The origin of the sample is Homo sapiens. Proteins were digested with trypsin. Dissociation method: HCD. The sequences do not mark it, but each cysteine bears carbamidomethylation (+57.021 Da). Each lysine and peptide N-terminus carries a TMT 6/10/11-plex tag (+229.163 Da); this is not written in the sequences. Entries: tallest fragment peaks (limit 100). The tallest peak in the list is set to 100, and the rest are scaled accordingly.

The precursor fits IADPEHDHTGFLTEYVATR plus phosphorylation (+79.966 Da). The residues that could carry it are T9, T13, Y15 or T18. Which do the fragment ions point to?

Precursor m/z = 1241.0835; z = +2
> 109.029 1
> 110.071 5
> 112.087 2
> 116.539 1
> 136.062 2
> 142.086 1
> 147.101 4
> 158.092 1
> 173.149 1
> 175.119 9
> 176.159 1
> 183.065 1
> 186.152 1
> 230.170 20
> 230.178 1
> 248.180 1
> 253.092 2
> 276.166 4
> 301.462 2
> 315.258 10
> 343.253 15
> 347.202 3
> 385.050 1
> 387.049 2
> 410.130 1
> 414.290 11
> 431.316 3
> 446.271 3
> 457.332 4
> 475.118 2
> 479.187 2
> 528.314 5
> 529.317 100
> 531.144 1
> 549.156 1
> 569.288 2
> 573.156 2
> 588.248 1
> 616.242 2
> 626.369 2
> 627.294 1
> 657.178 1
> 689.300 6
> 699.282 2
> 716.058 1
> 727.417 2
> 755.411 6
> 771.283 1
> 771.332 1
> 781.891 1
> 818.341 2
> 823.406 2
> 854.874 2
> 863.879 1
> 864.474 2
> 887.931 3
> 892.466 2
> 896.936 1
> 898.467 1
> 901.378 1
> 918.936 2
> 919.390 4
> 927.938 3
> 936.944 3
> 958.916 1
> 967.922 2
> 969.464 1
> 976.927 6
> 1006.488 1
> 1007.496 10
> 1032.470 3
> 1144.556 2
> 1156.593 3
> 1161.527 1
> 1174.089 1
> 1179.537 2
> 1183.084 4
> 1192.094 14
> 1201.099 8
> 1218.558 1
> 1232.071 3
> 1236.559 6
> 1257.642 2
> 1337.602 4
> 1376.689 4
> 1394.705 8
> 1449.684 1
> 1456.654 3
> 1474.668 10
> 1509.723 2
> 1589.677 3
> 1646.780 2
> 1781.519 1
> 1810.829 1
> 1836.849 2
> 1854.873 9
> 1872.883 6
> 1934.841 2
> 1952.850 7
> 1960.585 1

The modification resides on Y15; written in full, IADPEHDHTGFLTEY(ph)VATR. The signal assigned to y5 at 689.300, y6 at 818.341 and b14^2 at 896.936 is compatible with Y15 and not with T13. Modification at Y15 explains y2 at 276.166, y3 at 347.202 and y4 at 446.271; modification at T18 does not. The fragment evidence, y5 at 689.300, y8 at 1032.470 and y10 at 1236.559, agrees with Y15 but not with T9.

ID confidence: very high
Peaks accounted for: 175.119 = y1, 276.166 = y2, 347.202 = y3, 446.271 = y4, 689.300 = y5, 818.341 = y6, 919.390 = y7, 1032.470 = y8, 1179.537 = y9, 1236.559 = y10, 1337.602 = y11, 1474.668 = y12, 863.879 = y14^2, 1952.850 = y16, 976.927 = y16^2, 343.253 = b1, 414.290 = b2, 529.317 = b3, 626.369 = b4, 755.411 = b5, 892.466 = b6, 1007.496 = b7, 1144.556 = b8, 1449.684 = b11, 781.891 = b12^2, 896.936 = b14^2, 158.092 = y1-NH3, 901.378 = y7-H2O, 1161.527 = y9-H2O, 1218.558 = y10-H2O, 1456.654 = y12-H2O, 854.874 = y14-H2O^2, 1934.841 = y16-H2O, 967.922 = y16-H2O^2, 823.406 = b13-H2O^2, 887.931 = b14-H2O^2, 315.258 = a1, 727.417 = a5, 864.474 = a6, 1192.094 = prec-H3PO4^2, 1232.071 = prec-H2O^2, 253.092 = int. HD, 479.187 = int. DPEH, 616.242 = int. PEHDH, 110.071 = H immonium, 112.087 = R-NH3 immonium, 230.170 = intact tag